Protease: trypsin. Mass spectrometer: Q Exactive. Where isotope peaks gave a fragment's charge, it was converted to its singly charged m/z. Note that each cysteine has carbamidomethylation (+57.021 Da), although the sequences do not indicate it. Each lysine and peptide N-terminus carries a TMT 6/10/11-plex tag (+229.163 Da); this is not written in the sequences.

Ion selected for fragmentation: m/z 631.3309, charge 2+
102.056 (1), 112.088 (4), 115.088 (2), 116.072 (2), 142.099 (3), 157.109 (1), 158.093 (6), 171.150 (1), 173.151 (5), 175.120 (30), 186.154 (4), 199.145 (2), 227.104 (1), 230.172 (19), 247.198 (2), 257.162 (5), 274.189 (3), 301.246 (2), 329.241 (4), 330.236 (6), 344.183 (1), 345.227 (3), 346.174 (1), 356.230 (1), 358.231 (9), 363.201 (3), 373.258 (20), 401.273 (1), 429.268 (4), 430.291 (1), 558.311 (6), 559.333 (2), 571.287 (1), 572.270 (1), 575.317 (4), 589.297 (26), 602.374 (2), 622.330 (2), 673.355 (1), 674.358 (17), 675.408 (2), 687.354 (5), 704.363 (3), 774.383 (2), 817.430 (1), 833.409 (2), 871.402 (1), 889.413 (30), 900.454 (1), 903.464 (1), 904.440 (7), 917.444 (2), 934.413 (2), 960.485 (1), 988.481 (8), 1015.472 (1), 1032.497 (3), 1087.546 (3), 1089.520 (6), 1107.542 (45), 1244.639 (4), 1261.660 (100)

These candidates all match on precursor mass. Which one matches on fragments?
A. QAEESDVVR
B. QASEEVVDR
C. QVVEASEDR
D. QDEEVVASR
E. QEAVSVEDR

A, which is QAEESDVVR. The counts of b and y ions that match are 15 for A, 7 for B, 4 for C, 4 for D and 6 for E.

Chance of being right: 99%
Fragment matches: 175.120 [y1], 274.189 [y2], 373.258 [y3], 575.317 [y5], 704.363 [y6], 833.409 [y7], 904.440 [y8], 358.231 [b1], 429.268 [b2], 558.311 [b3], 687.354 [b4], 774.383 [b5], 889.413 [b6], 988.481 [b7], 1087.546 [b8], 157.109 [y1-18], 158.093 [y1-17], 257.162 [y2-17], 356.230 [y3-17], 871.402 [b6-18], 330.236 [a1], 401.273 [a2], 960.485 [a7], 622.330 [p-18(2+)], 1261.660 [p], 102.056 [imm E], 112.088 [imm R-17], 230.172 [tag ion]